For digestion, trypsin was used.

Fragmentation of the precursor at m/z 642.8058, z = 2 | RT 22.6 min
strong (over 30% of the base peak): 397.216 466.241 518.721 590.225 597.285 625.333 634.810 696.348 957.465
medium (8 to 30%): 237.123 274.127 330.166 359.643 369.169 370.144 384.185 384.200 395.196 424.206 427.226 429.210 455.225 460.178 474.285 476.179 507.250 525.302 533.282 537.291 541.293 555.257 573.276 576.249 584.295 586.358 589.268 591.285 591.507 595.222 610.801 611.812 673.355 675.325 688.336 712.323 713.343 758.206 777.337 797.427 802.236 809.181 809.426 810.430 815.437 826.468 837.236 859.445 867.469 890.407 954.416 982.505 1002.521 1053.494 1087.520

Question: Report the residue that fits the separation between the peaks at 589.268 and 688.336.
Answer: The spacing comes out at 99.068. That corresponds to valine (V), residue mass 99.068.

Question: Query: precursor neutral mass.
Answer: Computed: 1283.597 Da. Method: (m/z − 1.00728) × 2.

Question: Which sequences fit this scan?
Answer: AGAEM[Oxidation]LVMAYGR, 99%

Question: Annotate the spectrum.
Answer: 395.196 -> y3 +YGR; 466.241 -> y4 +A; 597.285 -> y5 +M; 696.348 -> y6 +V; 809.426 -> y7 +L; 476.179 -> b5; 589.268 -> b6 +L; 688.336 -> b7 +V; 890.407 -> b9 +MA; 1053.494 -> b10 +Y